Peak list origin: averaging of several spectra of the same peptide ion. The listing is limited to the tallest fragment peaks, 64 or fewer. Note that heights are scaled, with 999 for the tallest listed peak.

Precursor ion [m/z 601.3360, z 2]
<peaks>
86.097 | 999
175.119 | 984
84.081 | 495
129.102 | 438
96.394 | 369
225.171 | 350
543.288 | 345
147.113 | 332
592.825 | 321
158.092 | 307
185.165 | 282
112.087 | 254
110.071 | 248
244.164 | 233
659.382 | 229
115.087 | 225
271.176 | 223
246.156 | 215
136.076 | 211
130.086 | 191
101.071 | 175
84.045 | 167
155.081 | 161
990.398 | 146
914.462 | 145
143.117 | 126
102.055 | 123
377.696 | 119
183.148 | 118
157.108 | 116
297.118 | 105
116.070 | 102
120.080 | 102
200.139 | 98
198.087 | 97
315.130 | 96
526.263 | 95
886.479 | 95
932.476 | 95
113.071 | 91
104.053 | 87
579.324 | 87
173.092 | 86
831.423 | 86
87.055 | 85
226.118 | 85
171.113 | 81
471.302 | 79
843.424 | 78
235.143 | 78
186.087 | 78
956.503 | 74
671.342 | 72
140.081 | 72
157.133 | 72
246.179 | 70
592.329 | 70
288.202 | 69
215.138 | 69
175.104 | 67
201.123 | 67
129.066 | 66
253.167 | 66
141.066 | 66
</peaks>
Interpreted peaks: y1 +R at 175.12 | y2 +L at 288.20 | y6 at 659.38 | y8 +GD at 831.42 | y9 +T at 932.48 | b5 at 543.29 | b6 +Q at 671.34 | b8 +TA at 843.42 | b9 +A at 914.46 | y1-18 at 157.11 | y1-17 at 158.09 | y2-17 at 271.18 | b2-17 at 253.17 | b5-17 at 526.26 | b7-18^2 at 377.70 | a9 at 886.48 | p-18^2 at 592.33 | p-17^2 at 592.83 | imm Q-17 at 84.05 | imm L/I at 86.10 | imm Q at 101.07 | imm R-17 at 112.09
Top hit: RLTGDQTAALR
P(correct): 99%
Monoisotopic mass: 1200.6575 Da; Organism: Escherichia coli; Order not shown by the fragments: R1-L2, G4-D5, T7-A8

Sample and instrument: The analysed material came from Escherichia coli. The fragments were produced by HCD.